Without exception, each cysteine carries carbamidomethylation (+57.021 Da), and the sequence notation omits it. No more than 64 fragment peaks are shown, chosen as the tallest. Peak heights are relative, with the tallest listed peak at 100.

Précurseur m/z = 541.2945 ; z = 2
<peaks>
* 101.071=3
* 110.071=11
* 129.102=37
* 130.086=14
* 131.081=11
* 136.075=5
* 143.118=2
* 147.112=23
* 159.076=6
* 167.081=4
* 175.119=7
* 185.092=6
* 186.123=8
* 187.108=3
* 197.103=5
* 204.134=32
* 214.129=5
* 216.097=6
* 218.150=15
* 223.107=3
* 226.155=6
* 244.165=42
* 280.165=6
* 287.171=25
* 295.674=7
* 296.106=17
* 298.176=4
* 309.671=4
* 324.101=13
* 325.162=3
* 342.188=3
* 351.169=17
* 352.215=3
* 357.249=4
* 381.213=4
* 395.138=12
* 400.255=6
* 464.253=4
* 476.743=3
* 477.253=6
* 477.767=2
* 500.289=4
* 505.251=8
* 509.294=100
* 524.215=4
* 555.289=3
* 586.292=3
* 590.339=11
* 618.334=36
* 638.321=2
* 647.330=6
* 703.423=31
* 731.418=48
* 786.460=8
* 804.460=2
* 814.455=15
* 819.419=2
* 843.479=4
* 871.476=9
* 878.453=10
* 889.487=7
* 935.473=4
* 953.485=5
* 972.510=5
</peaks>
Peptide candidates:
* GRQYLIM[Oxidation]GK 0.99
Mods: oxidation on M7
Chemical formula: C47H80N14O13S
Theoretical neutral mass: 1080.5750 Da
Mass error: -0.5 ppm
Share of listed intensity explained: 66%
Cleavages seen: 7 of 8
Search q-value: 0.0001
Protein: Complement C5 (C5, P01031)
Species: Homo sapiens
Residues the ladder does not order: G1-R2
Peak labels:
101.071	immonium Q
129.102	y_1-18
130.086	y_1-17
136.075	immonium Y
147.112	y_1
186.123	y_2-18
187.108	y_2-17
197.103	b_2-17
204.134	y_2
214.129	b_2
287.171	y_3-64
309.671	b_5^2+
325.162	b_3-17
342.188	b_3
351.169	y_3
400.255	y_4-64
464.253	y_4
477.253	a_4
505.251	b_4
509.294	precursor-64^2+
590.339	a_5
618.334	b_5
703.423	a_6
731.418	b_6
804.460	y_7-64
814.455	b_7-64
871.476	b_8-64
878.453	b_7
935.473	b_8

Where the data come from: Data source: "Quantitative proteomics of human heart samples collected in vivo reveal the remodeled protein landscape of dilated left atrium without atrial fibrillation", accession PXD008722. In terms of species, the sample is from Homo sapiens. The sample: material: right atrium biopsy; clinical group: mitral valve regurgitation; fraction: 12. The digestion used trypsin. Instrument used: Q Exactive. Fragmentation used: HCD.